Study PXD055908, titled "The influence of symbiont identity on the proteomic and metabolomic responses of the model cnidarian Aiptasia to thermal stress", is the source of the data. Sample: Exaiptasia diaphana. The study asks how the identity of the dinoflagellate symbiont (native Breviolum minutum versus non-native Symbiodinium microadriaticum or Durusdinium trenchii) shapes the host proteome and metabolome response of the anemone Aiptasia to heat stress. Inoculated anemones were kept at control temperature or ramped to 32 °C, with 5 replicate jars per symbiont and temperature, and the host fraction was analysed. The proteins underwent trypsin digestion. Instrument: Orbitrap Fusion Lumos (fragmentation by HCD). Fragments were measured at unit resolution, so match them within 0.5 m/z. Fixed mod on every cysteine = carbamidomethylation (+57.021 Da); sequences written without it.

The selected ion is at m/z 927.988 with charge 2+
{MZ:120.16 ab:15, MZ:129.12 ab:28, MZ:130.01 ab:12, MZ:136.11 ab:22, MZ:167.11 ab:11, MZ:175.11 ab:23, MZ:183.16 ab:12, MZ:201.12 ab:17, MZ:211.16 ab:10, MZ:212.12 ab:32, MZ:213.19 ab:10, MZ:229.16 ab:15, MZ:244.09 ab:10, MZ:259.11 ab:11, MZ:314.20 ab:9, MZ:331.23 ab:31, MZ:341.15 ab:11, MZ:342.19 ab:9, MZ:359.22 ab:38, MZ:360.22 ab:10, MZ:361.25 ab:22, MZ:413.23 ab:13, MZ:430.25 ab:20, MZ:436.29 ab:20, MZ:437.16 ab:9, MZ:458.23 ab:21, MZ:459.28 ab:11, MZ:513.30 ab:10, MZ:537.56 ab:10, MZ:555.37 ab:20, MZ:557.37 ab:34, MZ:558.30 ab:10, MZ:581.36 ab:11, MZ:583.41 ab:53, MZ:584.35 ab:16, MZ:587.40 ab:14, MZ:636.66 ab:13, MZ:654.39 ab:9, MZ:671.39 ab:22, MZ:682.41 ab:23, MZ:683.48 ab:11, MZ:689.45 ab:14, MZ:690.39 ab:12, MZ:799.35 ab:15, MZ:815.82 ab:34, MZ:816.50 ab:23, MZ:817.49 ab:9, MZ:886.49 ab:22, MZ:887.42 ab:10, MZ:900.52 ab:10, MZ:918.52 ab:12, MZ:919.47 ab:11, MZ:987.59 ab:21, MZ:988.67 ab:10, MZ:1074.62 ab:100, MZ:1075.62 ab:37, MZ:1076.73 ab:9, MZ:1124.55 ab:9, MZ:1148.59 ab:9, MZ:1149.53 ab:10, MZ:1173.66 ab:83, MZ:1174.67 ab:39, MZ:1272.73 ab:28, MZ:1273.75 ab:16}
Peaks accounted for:
175.11 y1 +R
361.25 y3 +AD
557.37 y5 +PV
671.39 y6 +N
799.35 y7 +K
886.49 y8 +S
987.59 y9 +T
1074.62 y10 +S
1173.66 y11 +V
587.40 y11++
1272.73 y12 +V
815.82 y15++ +PNF
436.29 b4
583.41 b5 +F
682.41 b6 +V
555.37 a5
654.39 a6 or y6-NH3
120.16 imm F
558.30 y5 13C
584.35 b5 13C
683.48 b6 13C
887.42 y8 13C
988.67 y9 13C
1075.62 y10 13C
1174.67 y11 13C
1273.75 y12 13C
Call: [Gln->pyro-Glu]-QIPNFVVSTSKNPVADR (almost certain)
Chemical formula: C82H131N23O26 | Bond coverage: 12 of 16